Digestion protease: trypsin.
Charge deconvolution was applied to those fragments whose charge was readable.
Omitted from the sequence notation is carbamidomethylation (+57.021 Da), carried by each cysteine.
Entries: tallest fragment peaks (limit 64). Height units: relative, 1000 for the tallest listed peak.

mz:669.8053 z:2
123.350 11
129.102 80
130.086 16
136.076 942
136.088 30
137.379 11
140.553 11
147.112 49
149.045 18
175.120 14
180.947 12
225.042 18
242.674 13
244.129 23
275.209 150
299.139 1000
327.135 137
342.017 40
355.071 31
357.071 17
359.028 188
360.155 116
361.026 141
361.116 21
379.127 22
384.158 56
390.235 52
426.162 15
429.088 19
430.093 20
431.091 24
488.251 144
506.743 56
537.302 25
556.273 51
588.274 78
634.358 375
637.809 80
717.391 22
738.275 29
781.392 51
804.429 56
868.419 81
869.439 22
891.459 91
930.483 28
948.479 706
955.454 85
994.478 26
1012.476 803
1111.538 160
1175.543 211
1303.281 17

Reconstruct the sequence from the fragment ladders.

The precursor appears at m/z 669.8053 with charge 2+; its neutral mass is 1337.596 Da.

From a start of water plus a proton (19.018), the y ions read from the C-terminal end:
y1 147.112: +128.094 = K
y2 275.209: +128.097 = K
y3 390.235: +115.026 = D
y4 537.302: +147.067 = F
y5 634.358: +97.056 = P
y6 781.392: +147.034 = M(+15.99)
y7 868.419: +87.027 = S
y8 955.454: +87.035 = S
y9 1012.476: +57.022 = G
y10 1175.543: +163.067 = Y
Spacing between the final y ion and MH+: 163.06 = Y

b ions in order from the N-terminus, measured from a proton (1.007):
b2 327.135: +326.128 = perhaps Y + Y
b3 384.158: +57.023 = G

The peptide comes out as YYGSSM(+15.99)PFDKK, calculated mass 1337.596 Da.

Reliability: 99%
Interpreted peaks: 147.112 [y1] | 275.209 [y2] | 390.235 [y3] | 537.302 [y4] | 634.358 [y5] | 781.392 [y6] | 868.419 [y7] | 955.454 [y8] | 1012.476 [y9] | 506.743 [y9++] | 1175.543 [y10] | 588.274 [y10++] | 327.135 [b2] | 384.158 [b3] | 129.102 [y1-H2O] | 130.086 [y1-NH3] | 717.391 [y6-CH4SO] | 804.429 [y7-CH4SO] | 891.459 [y8-CH4SO] | 948.479 [y9-CH4SO] | 994.478 [y9-H2O] | 1111.538 [y10-CH4SO] | 556.273 [y10-CH4SO++] | 299.139 [a2] | 637.809 [prec-CH4SO++] | 244.129 [internal DK] | 360.155 [internal PFD] | 379.127 [internal GSSM(+15.99)] | 488.251 [internal PFDK] | 136.076 [imm(Y)]